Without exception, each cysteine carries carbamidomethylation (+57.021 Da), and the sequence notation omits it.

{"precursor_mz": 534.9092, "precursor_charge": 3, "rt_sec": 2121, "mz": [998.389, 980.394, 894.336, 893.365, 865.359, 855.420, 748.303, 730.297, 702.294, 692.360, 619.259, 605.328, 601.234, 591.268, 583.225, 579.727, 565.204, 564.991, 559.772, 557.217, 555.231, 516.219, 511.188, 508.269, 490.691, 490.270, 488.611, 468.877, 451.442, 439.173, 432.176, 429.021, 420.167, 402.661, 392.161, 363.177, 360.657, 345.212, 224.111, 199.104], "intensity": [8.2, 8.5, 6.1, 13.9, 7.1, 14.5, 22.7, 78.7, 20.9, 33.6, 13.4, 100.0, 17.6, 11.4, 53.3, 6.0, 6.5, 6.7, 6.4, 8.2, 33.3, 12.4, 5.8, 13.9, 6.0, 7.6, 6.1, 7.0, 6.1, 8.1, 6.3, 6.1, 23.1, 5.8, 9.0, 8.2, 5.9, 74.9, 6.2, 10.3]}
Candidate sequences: {"EGNHYFYSPYPTK": "99%"}
Chemical formula: C76H99N17O22; Calculated monoisotopic mass: 1601.7151 Da; Error: -5.8 ppm; Intensity explained: 63%; Source protein: Dolichyl-diphosphooligosaccharide--protein glycosyltransferase subunit 1 (RPN1, P04843); Position in protein: 157-169; Cleavage: one end was not made by the enzyme; Order not shown by the fragments: E1-Y5, P11-K13
Ions assigned: 345.212 = y3 | 508.269 = y4 | 605.328 = y5 | 692.360 = y6 | 855.420 = y7 | 601.234 = b5 | 748.303 = b6 | 998.389 = b8 | 490.270 = y4-H2O | 583.225 = b5-H2O | 730.297 = b6-H2O | 894.336 = b7-NH3 | 980.394 = b8-H2O | 490.691 = b8-H2O 2+

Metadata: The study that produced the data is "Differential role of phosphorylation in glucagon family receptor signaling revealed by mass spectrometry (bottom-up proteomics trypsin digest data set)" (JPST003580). In terms of species, the sample is from Homo sapiens. The protease here was trypsin.